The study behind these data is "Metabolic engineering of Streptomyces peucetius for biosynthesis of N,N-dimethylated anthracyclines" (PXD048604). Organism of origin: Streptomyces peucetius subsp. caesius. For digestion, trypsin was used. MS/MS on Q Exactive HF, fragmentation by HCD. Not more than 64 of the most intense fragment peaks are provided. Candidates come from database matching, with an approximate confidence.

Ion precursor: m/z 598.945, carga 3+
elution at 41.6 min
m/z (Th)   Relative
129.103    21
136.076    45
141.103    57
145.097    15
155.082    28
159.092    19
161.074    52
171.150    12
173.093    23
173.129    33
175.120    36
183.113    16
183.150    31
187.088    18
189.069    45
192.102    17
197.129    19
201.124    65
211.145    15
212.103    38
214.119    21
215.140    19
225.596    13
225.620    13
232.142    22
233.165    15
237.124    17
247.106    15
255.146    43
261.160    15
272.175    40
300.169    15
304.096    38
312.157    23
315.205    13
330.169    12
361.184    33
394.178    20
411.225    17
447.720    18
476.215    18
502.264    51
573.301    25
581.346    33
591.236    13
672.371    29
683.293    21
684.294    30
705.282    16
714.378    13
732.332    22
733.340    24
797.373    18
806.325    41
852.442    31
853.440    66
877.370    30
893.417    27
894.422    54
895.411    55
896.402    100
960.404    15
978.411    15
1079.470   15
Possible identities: {"GMDITVVTTATNDDEGR": "99%"}
Modifications: none
Formula: C71H119N21O31S
Theoretical neutral mass: 1793.8102 Da
Bonds covered: 12 of 16
From protein: Large ribosomal subunit protein uL5 (rplE, A0ABY6IA52)
Position in protein: 156-172
Stretches of unproven order: G1-M2, I4-V7
Fragment ions:
mz,ion
161.074,a2
175.120,y1
189.069,b2
232.142,y2
304.096,b3
312.157,int. DIT-H2O
330.169,int. DIT
361.184,y3
476.215,y4
591.236,y5
705.282,y6
806.325,y7
877.370,y8
960.404,y9-H2O
978.411,y9
1079.470,y10